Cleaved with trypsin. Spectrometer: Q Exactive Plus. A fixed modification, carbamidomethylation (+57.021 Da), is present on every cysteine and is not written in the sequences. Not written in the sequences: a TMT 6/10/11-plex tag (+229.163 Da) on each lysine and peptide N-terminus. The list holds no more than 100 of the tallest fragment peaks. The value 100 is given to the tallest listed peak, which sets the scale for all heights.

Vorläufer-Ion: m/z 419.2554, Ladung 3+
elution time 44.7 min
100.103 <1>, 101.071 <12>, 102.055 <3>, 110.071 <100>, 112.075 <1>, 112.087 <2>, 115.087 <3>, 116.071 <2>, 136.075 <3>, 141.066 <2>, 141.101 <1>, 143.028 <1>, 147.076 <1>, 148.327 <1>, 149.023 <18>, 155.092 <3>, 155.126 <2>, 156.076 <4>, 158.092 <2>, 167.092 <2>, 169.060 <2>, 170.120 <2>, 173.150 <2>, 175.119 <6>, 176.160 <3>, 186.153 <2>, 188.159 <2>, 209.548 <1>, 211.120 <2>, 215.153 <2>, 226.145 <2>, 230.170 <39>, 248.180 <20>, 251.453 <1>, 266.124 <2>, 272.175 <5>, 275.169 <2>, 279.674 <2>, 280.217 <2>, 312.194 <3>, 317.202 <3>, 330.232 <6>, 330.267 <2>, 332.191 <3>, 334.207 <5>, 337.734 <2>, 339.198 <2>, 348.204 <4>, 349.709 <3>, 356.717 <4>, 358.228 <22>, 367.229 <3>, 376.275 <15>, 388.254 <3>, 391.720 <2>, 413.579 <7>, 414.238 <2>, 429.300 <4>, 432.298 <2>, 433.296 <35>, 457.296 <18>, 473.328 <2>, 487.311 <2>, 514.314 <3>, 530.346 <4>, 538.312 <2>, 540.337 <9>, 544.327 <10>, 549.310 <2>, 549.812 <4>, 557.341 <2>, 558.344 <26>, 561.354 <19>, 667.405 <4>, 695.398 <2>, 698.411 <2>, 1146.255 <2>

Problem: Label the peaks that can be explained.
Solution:
mz,ion
376.275,y1 +K
433.296,y2 +G
561.354,y3 +Q
698.411,y4 +H
349.709,y4^2
358.228,b1 +Q
457.296,b2 +V
558.344,b3 +T
695.398,b4 +H
348.204,b4^2
544.327,y3-NH3
391.720,y5-NH3^2
540.337,b3-H2O
339.198,b4-H2O^2
330.232,a1
429.300,a2
530.346,a3
667.405,a4
413.579,p-NH3^3
266.124,internal HQ
101.071,imm. Q
110.071,imm. H
230.170,cleaved tag

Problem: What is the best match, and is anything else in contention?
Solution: QVTHQGK (confidence 99%)

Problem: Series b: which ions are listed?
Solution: b1, b2, b3 and b4.